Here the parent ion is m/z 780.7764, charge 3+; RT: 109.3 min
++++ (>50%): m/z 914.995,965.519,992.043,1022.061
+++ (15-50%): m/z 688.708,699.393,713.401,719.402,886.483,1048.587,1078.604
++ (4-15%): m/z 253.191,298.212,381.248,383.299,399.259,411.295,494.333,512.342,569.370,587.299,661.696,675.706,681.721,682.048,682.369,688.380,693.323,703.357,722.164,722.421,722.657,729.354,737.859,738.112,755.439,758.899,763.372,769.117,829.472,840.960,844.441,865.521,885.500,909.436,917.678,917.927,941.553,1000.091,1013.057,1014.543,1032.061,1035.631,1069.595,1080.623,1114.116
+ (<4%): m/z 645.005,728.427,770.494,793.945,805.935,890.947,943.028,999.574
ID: IAILTGGQMIAEDLGLKLENLK
Est. probability: 90%
Alternative assignments: none
Modifications: none; Elemental formula: C104H182N26O32S; Monoisotopic mass: 2339.3134 Da; Precursor error: -2.6 ppm; Cleavages seen: 9 of 21; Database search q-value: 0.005; Measured neutral mass: 2339.307 Da; Cleavage: one end was not made by the enzyme; Order not shown by the fragments: G7-Q8, I10-A11, E12-K22
Assigned peaks: 914.995 = y17++ | 965.519 = y18++ | 1022.061 = y19++ | 719.402 = y20+++ | 1078.604 = y20++ | 886.483 = y16++ | 494.333 = b5-H2O | 411.295 = b4 | 1032.061 = b20-H2O++ | 298.212 = b3 | 512.342 = b5 | 569.370 = b6 | 1013.057 = y19-H2O++ | 885.500 = b9 | 399.259 = int(AILT) | 1069.595 = b11 | 1114.116 = y21++ | 383.299 = a4 | 793.945 = y14++ | 728.427 = y13++

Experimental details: The sample: organism: acid mine drainage microbial community; material: biofilm; time: time point 0; setting: laboratory bioreactor, 40 °C, aerobic. Proteins were proteolysed with trypsin. The peptide ions were fragmented by CID; the mass spectrometer was LTQ Orbitrap Velos.